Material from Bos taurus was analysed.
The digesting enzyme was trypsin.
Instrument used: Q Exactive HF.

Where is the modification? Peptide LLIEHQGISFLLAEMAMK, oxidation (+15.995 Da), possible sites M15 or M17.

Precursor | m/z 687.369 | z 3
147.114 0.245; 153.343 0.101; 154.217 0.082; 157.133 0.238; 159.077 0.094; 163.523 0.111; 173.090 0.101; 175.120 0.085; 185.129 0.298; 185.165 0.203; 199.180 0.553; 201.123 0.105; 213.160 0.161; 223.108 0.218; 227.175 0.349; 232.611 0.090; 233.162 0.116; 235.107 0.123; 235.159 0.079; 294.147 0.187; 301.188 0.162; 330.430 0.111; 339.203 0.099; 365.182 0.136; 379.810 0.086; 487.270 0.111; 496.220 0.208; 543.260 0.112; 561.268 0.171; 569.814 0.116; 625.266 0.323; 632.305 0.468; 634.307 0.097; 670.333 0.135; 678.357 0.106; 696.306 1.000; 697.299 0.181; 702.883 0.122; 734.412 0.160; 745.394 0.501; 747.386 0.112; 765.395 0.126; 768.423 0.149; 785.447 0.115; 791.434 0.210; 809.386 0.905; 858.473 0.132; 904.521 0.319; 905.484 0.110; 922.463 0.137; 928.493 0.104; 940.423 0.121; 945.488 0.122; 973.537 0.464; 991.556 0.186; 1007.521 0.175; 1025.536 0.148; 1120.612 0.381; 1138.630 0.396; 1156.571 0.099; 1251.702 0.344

ion(s): y_2+ at 294.147 and y_3+ at 365.182 | fits: M17 | does not fit: M15. The modification is located at M17, i.e. LLIEHQGISFLLAEMAM[+15.9949]K.

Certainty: 0.99
Annotated peaks: 147.114 (y_1+), 294.147 (y_2+), 365.182 (y_3+), 496.220 (y_4+), 625.266 (y_5+), 696.306 (y_6+), 809.386 (y_7+), 922.463 (y_8+), 1156.571 (y_10+), 227.175 (b_2+), 734.412 (b_6+), 791.434 (b_7+), 904.521 (b_8+), 991.556 (b_9+), 1138.630 (b_10+), 569.814 (b_10++), 1251.702 (b_11+), 301.188 (y_3-CH4SO+), 561.268 (y_5-CH4SO+), 632.305 (y_6-CH4SO+), 858.473 (y_8-CH4SO+), 973.537 (b_9-H2O+), 487.270 (b_9-H2O++), 1120.612 (b_10-H2O+), 199.180 (a_2+), 157.133 (internal LA-CO), 185.129 (internal LA), 201.123 (internal IS), 235.107 (internal SF)